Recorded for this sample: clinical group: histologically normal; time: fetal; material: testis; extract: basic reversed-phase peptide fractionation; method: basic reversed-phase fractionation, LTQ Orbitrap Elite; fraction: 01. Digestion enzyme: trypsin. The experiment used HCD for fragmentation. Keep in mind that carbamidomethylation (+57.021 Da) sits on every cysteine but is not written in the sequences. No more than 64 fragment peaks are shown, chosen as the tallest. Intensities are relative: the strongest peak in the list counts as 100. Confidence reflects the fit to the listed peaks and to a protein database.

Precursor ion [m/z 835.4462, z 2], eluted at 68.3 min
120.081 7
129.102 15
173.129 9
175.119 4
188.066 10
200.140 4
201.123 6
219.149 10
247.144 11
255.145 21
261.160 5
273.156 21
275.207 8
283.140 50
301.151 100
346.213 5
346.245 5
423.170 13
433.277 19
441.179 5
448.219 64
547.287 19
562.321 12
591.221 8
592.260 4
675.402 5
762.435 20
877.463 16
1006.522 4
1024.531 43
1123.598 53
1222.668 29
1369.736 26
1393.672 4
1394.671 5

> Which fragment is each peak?
* 301.151 = b3
* 448.219 = b4
* 1123.598 = y10
* 283.140 = b3-H2O
* 1024.531 = y9
* 1222.668 = y11
* 1369.736 = y12
* 273.156 = a3
* 762.435 = y7
* 433.277 = y4
* 547.287 = b5
* 877.463 = y8
* 129.102 = y1-H2O
* 562.321 = y5
* 247.144 = internal FV
* 219.149 = internal FV-CO
* 188.066 = b2
* 173.129 = internal SI-CO
* 275.207 = y2
* 120.081 = imm. F
* 201.123 = internal SI
* 346.245 = y3
* 261.160 = internal IF
* 675.402 = y6
* 346.213 = internal FVV
* 1006.522 = y9-H2O
* 200.140 = internal AK

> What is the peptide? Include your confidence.
(+43.01)-GSIFVVFDSIESAKK
Estimated confidence: very strong

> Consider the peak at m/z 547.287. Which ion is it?
You are looking at b5 at m/z 547.287, which corresponds to the first 5 residues (GSIFV), charge 1+.

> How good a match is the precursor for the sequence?
The deviation from the calculated m/z of 835.4434 is +3.3 ppm.

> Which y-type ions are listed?
y2, y3, y4, y5, y6, y7, y8, y9, y10, y11 and y12.